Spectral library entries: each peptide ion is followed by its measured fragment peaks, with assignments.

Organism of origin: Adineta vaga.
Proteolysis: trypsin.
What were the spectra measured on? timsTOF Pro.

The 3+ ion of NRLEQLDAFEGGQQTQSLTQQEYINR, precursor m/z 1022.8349
289.162 3 y2
402.246 2 y3
565.314 4 y4
565.330 1
583.308 1
641.343 4 b5
694.339 2
694.361 3 y5
754.424 3 b6
785.404 1
796.399 1 y13-NH3^2
822.414 5 y6
826.883 1
869.449 2 b7
871.420 1
898.429 3
940.486 2 b8
950.458 6 y7
951.959 2 b17^2
1011.488 2
1051.521 4 y8
1059.013 3 b19^2
1087.549 1 b9
1157.524 1
1216.593 2 b10
1251.637 4 y10
1252.094 4
1333.132 1 b23^2
1379.687 1 y11
1380.710 1
1459.728 2
1475.732 2
1586.768 5 b14
1608.807 2 y13
1687.816 5 b15
1703.839 1
1793.871 2 y15
1799.828 2
1815.865 8 b16
1850.892 4 y16
1901.906 5
1997.961 3 b18-H2O
2015.985 3 b18
2045.117 2
2127.005 6 y18
2246.080 3
2374.154 3
2505.205 2
2778.338 5 b24
3049.472 21
3066.499 100 p
4096.763 2
5000.000 4
Certainty: 0.99